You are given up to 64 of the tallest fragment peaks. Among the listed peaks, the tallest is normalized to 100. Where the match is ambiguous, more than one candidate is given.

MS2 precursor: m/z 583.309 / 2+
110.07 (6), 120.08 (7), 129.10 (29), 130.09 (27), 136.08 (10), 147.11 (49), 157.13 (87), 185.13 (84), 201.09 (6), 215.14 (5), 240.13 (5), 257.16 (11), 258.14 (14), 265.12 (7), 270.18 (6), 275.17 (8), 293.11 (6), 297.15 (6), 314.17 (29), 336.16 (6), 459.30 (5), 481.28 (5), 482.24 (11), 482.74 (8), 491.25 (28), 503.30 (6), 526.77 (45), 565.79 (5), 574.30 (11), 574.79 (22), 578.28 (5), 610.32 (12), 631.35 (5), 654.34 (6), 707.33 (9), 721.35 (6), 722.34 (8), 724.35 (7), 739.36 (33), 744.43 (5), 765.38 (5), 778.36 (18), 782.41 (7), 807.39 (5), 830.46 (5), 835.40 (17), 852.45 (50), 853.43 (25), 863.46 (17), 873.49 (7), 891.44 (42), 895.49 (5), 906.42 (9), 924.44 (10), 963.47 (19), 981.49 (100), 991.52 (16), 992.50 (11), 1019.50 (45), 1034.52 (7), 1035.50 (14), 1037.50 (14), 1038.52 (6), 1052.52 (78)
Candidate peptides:
- LAELEEALQK with a sodium ion in place of a proton (+21.982 Da) (unlocalised) - highly likely, 90%
Protein: Keratin, type II cytoskeletal 5 (KRT5, P13647)
Location: 432-441
Protein's organism: Homo sapiens
Measured neutral mass: 1164.603 Da
Peaks accounted for:
  981.49 y8
  157.13 a2
  185.13 b2
  1052.52 y9
  852.45 y7
  147.11 y1
  1019.50 b9
  526.77 y9 2+
  891.44 b8
  739.36 y6
  314.17 b3
  129.10 y1-H2O
  491.25 y8 2+
  130.09 y1-NH3
  574.79 precursor-NH3 2+
  963.47 y8-H2O
  778.36 b7
  1035.50 y9-NH3
  258.14 y2-NH3
  610.32 y5
  574.30 precursor-H2O 2+
  257.16 y2-H2O
  707.33 b6
  275.17 y2
  1034.52 y9-H2O
  721.35 y6-H2O
  201.09 AE internal
  336.16 E(+21.98)AL internal
  459.30 y4

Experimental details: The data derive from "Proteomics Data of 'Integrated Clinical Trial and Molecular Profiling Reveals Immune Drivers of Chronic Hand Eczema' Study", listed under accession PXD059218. The sample was taken from Homo sapiens. Sample conditions: material: skin. Protease: trypsin. MS2 spectra: HCD, acquired on Orbitrap Exploris 480.